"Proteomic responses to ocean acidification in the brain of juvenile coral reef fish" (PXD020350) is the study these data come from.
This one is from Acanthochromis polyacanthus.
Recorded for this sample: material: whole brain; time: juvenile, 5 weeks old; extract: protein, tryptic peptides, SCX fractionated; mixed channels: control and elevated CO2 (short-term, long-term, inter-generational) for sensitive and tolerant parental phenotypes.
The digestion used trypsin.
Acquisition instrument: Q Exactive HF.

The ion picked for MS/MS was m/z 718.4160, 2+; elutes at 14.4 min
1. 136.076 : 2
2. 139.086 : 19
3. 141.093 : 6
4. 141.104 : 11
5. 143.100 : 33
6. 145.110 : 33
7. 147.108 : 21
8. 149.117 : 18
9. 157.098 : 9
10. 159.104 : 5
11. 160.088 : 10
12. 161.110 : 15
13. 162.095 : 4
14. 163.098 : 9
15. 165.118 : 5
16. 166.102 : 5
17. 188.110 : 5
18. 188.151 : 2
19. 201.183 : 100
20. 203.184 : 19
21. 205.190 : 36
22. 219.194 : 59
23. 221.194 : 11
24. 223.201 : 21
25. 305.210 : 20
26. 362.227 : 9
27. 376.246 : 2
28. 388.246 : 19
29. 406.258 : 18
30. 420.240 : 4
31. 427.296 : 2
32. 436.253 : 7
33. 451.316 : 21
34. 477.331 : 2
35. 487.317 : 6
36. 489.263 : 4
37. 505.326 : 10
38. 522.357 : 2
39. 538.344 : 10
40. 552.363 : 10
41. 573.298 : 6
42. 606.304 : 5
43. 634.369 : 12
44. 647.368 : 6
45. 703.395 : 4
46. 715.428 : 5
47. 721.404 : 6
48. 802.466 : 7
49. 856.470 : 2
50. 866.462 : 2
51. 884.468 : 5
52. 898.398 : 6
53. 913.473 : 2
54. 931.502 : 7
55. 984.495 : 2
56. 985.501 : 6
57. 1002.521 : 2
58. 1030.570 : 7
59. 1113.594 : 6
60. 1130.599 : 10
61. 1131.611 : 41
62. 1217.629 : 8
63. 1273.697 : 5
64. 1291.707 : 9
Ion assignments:
y1	451.316
whole tag	305.210
b1	406.258
b3	634.369
b2	505.326
y2	552.363
y4	802.466
y5	931.502
y6	1030.570
b4	721.404
b2-H2O	487.317
b6	985.501
y3	715.428
b5	884.468
b4-H2O	703.395
a2	477.331
imm. Y	136.076
b5-H2O	866.462
a5	856.470
Shortlist:
* (itraq8)-TVESYTK(itraq8) (prob. 0.99)
Formula: C50[13C]14H106N14[15N]2O20; Calculated mass: 1434.8180 Da; Error: -0.4 ppm; Intensity explained: 20%; Backbone bonds with an ion: 6 of 6; Order taken from the database: none